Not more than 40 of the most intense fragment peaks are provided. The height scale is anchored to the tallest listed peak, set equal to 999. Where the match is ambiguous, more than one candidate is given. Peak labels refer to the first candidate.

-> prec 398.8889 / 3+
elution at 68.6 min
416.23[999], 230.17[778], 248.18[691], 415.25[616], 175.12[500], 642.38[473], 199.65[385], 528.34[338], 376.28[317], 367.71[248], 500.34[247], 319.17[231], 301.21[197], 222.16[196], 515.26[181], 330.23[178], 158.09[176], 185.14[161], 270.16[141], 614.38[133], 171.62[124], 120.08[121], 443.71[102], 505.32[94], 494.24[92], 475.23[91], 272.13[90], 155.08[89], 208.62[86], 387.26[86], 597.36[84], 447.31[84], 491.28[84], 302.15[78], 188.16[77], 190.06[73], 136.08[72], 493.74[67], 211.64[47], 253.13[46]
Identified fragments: [(155.08, "PG internal"), (158.09, "y1-NH3"), (175.12, "y1"), (208.62, "y4++"), (230.17, "cleaved tag"), (301.21, "b1"), (302.15, "y3-NH3"), (319.17, "y3"), (387.26, "a2"), (415.25, "b2"), (416.23, "y4"), (500.34, "a3"), (528.34, "b3"), (614.38, "a4"), (642.38, "b4")]
ID: [TMT6plex]-ANLNHPGSR, 99%
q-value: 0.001 | From protein: Transmembrane channel-like protein 5 (TMC5, Q6UXY8) | Location: 177-185 | Measured neutral mass: 1193.645 Da | Residues whose order the peaks leave open: G7-S8

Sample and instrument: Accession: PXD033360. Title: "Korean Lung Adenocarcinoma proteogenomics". The sample is from Homo sapiens. Conditions of this sample: material: lung tissue; clinical group: never-smoker lung adenocarcinoma without EGFR or ALK alteration; extract: tryptic peptides, high-pH reversed-phase fraction, global proteome; fraction: 12. Proteolysis: trypsin. These are HCD spectra acquired on Q Exactive.